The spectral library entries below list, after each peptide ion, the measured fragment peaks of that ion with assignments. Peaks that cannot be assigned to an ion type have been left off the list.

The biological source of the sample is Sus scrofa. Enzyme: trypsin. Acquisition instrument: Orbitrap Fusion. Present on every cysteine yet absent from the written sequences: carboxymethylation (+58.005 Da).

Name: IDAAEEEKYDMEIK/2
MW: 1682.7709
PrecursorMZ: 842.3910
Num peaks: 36
147.112 405 y_1
201.122 130 a_2
229.117 465 b_2
242.186 80 y_2-H2O
258.108 94 DAA internal
260.196 597 y_2
300.155 550 b_3
387.150 204 DAAE internal
389.239 121 y_3
500.233 177 b_5
520.278 474 y_4
539.178 113 YDME internal
629.272 120 b_6
635.309 146 y_5
657.298 98 y_10²⁺
657.801 139 y_10²⁺ isotope
692.815 297 y_11²⁺
728.336 923 y_12²⁺
728.838 999 y_12²⁺ isotope
785.851 352 y_13²⁺
786.349 560 y_13²⁺ isotope
798.366 529 y_6
833.380 198 p-H2O²⁺
833.883 262 p-NH3²⁺
926.458 307 y_7
1055.498 448 y_8
1164.508 303 b_10
1166.532 116 y_9-H2O
1184.542 422 y_9
1295.556 250 b_11
1313.581 418 y_10
1314.588 423 y_10 isotope
1384.630 236 y_11
1406.573 116 b_12-H2O
1424.576 430 b_12
1455.671 110 y_12
Probability: 0.99

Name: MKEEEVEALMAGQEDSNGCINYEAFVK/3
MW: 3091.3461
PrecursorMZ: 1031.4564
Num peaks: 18
246.181 240 y_2
393.250 468 y_3
464.287 353 y_4
593.331 404 y_5
746.343 491 b_6
756.387 298 y_6
870.432 615 y_7
946.415 527 b_8
983.510 585 y_8
1059.500 999 b_9
1190.545 621 b_10
1201.553 821 y_10
1261.581 368 b_11
1315.592 393 y_11
1318.610 251 b_12
1402.649 344 y_12
1517.655 329 y_13
1646.689 288 y_14
Probability: 0.99

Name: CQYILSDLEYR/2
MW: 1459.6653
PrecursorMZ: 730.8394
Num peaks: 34
134.027 82 a_1
136.075 99 imm. Y
175.119 34 y_1
201.123 17 LS internal
229.117 12 DL internal
249.160 56 YI-CO internal
262.086 15 a_2
272.070 140 b_2-H2O
273.054 50 b_2-NH3
277.155 25 YI internal
290.081 617 b_2
321.154 11 y_2-NH3
338.183 105 y_2
390.239 14 YIL internal
425.150 18 a_3
435.134 122 b_3-H2O
436.120 60 b_3-NH3
453.145 395 b_3
467.225 42 y_3
538.235 46 a_4
548.219 30 b_4-H2O
566.229 87 b_4
580.309 165 y_4
641.332 16 y_10-H2O²⁺
679.315 19 b_5
695.337 103 y_5
782.369 578 y_6
877.440 31 y_7-H2O
878.431 14 y_7-NH3
895.453 999 y_7
990.526 11 y_8-H2O
1008.536 467 y_8
1154.582 15 y_9-NH3
1171.599 628 y_9
Probability: 0.99

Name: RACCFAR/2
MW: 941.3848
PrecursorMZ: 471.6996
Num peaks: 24
112.087 67 imm. R-NH3
120.081 148 imm. F
157.109 74 y_1-H2O
158.093 222 y_1-NH3
175.119 504 y_1
211.119 41 b_2-NH3
228.145 32 b_2
229.129 82 y_2-NH3
246.157 32 y_2
393.225 34 y_3
462.697 69 p-H2O²⁺
463.188 999 p-NH3²⁺
522.181 23 a_4
533.149 40 b_4-NH3
550.175 189 b_4
554.240 69 y_4
669.247 77 a_5
680.217 53 b_5-NH3
697.242 227 b_5
715.252 118 y_5
740.284 162 a_6
751.255 44 b_6-NH3
768.278 207 b_6
786.288 242 y_6
Probability: 0.99

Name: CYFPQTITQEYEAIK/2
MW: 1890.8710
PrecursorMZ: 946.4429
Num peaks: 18
226.118 381 PQ internal
260.197 103 y_2
297.090 774 a_2
309.156 113 PQT-H2O internal
325.086 765 b_2
327.167 202 PQT internal
623.344 111 y_5
662.354 71 y_11²⁺
701.865 236 y_12-H2O²⁺
702.362 284 y_12-NH3²⁺
710.871 861 y_12²⁺
711.373 999 y_12²⁺ isotope
784.401 277 y_13²⁺
963.469 82 y_8-H2O
981.487 602 y_8
1094.575 313 y_9
1195.622 528 y_10
1420.729 954 y_12
Probability: 0.99

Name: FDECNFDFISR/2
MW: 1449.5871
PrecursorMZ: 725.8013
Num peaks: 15
175.119 202 y_1
235.107 334 a_2
262.151 457 y_2
263.103 665 b_2
375.236 296 y_3
392.148 209 b_3
522.305 629 y_4
637.330 796 y_5
784.398 681 y_6
881.416 116 y_7-NH3
898.442 815 y_7
1059.458 999 y_8
1170.500 157 y_9-H2O
1188.500 540 y_9
1303.528 362 y_10
Probability: 0.99